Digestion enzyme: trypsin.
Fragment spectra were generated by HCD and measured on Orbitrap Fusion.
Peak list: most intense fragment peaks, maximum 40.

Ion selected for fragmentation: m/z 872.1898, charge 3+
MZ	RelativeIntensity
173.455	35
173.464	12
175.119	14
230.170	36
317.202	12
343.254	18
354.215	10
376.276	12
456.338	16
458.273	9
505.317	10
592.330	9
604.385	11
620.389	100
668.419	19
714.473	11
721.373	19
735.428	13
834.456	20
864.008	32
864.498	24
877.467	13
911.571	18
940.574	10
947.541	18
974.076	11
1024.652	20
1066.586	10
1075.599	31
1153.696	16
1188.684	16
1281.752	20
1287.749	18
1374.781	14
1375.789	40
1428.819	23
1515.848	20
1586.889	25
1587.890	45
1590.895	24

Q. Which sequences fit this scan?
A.
  [TMT6plex]-ILPN[Deamidated]K[TMT6plex]VDPLVSLMMVEK[TMT6plex] - secure

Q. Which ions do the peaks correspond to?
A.
mz,ion
230.170,intact tag
343.254,b1
376.276,y1
456.338,b2
505.317,y2
604.385,y3
620.389,b7^2
668.419,b4
735.428,y4
940.574,b13^2
974.076,y13^2
1066.586,y7
1375.789,y10

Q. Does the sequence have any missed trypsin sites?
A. 1, C-terminal to K5.

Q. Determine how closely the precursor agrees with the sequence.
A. Calculation gives m/z 872.1892, hence an error of +0.7 ppm.